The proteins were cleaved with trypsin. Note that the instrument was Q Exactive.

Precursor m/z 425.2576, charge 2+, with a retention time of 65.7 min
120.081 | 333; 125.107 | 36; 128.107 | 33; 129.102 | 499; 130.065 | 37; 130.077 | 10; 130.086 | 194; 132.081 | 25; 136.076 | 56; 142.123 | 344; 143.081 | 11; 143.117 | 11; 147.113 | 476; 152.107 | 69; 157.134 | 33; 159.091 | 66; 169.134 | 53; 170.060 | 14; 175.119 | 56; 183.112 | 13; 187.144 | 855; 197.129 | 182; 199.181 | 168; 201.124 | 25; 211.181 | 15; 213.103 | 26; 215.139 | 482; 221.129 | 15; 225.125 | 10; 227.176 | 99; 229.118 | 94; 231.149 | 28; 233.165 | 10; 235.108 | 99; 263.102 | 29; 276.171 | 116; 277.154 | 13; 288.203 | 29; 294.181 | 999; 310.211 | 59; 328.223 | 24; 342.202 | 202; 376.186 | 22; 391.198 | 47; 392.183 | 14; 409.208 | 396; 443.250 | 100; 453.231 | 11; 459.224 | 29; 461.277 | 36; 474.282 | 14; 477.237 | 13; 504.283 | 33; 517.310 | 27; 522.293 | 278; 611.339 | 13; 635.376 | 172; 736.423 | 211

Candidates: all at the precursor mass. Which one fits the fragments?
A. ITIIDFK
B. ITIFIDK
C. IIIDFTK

A
Ion types: b and y; matched: 8 for A, 6 for B and 3 for C.

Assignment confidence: 0.99
Matched peaks: y2 = 294.181, a2 = 187.144, y1-18 = 129.102, b2 = 215.139, y1 = 147.113, y3 = 409.208, imm F = 120.081, y4 = 522.293, y6 = 736.423, int(IID) = 342.202, y1-17 = 130.086, b2-18 = 197.129, y5 = 635.376, int(II-28) = 199.181, y2-18 = 276.171, int(TIID) = 443.250, int(DF-28) = 235.108, int(II) = 227.176, int(ID) = 229.118, b3-18 = 310.211, y3-18 = 391.198, y4-18 = 504.283, int(DF) = 263.102, int(ID-28) = 201.124, b3 = 328.223, int(IDF) = 376.186, y3-17 = 392.183, y2-17 = 277.154